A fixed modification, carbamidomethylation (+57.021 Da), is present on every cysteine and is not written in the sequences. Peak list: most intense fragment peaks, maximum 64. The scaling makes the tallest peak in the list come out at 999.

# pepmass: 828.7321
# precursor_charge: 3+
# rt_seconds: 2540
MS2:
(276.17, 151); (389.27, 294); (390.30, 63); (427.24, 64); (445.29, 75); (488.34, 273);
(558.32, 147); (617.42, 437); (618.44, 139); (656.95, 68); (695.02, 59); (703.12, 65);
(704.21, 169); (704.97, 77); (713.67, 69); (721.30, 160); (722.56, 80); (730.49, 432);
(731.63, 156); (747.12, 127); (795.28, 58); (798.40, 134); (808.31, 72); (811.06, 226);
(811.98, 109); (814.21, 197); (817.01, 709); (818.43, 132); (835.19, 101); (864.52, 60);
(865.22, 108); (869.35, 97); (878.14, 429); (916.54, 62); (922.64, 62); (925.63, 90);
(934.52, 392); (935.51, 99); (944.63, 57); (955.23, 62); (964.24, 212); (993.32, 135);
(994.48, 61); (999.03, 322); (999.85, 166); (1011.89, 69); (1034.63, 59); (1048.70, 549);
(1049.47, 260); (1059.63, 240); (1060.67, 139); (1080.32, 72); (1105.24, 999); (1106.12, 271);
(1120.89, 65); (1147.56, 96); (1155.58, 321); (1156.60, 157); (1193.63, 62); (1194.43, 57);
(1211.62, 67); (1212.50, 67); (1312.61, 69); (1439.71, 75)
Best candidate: EDAEIYNSASMTLDDVIEVITR
ID confidence: almost certain
Not ruled out: nothing close
Mods: none; Matched intensity: 62%; Cleavages seen: 15 of 21; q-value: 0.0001; Protein match: Precorrin-4 C(11)-methyltransferase (cobM, A0AAC9QUW2); Location: 49-70; Taxon: Eubacterium limosum; Measured neutral mass: 2483.174 Da; Order taken from the database: E1-E4, N7-A9, D15-V16
Annotated peaks:
- 1105.24: b20²⁺
- 1048.70: b19²⁺
- 617.42: y5
- 730.49: y6
- 878.14: b16²⁺
- 934.52: b17²⁺
- 999.03: b18²⁺
- 1155.58: b21²⁺
- 389.27: y3
- 488.34: y4
- 1059.63: y9
- 964.24: y17²⁺
- 721.30: b6
- 731.63: y6+i
- 276.17: y2
- 558.32: b5
- 1060.67: y9+i
- 618.44: y5+i
- 993.32: b9
- 818.43: b7-NH3
- 925.63: b17-H2O²⁺
- 445.29: b4
- 1312.61: b12
- 656.95: b12²⁺
- 1211.62: b11
- 703.12: y12²⁺
- 427.24: b4-H2O
- 390.30: y3+i
- 994.48: b9+i
- 944.63: y8

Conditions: Sample species: Eubacterium limosum. Sample conditions: strain: ATCC 8486; genome: CP019962.1; material: cells; treatment: gamma-butyrobetaine as growth substrate; dose: 50 mM; medium: defined anaerobic low salt medium. The protease here was trypsin. Instrument of acquisition: Orbitrap Fusion. Expect fragment mass errors of up to 0.5 m/z.